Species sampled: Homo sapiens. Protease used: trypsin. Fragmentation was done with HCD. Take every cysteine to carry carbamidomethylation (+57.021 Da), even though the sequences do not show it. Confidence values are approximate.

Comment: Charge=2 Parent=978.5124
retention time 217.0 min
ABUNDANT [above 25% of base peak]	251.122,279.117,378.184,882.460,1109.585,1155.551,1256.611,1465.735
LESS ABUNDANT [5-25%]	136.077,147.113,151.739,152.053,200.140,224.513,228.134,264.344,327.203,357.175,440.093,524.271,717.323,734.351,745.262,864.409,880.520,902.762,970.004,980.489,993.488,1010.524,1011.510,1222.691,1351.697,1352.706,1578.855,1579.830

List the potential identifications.
MFVLNELVQTEKDYVK (99%)

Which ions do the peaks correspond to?
m/z 147.113: y1
m/z 524.271: y4
m/z 882.460: y7
m/z 1010.524: y8
m/z 1109.585: y9
m/z 1222.691: y10
m/z 1351.697: y11
m/z 1465.735: y12
m/z 1578.855: y13
m/z 279.117: b2
m/z 378.184: b3
m/z 734.351: b6
m/z 993.488: y8-NH3
m/z 717.323: b6-NH3
m/z 251.122: a2
m/z 970.004: precursor-NH3++
m/z 200.140: internal-LN-CO
m/z 228.134: internal-LN
m/z 327.203: internal-VLN
m/z 357.175: internal-LNE
m/z 136.077: imm Y
m/z 1352.706: y11 iso1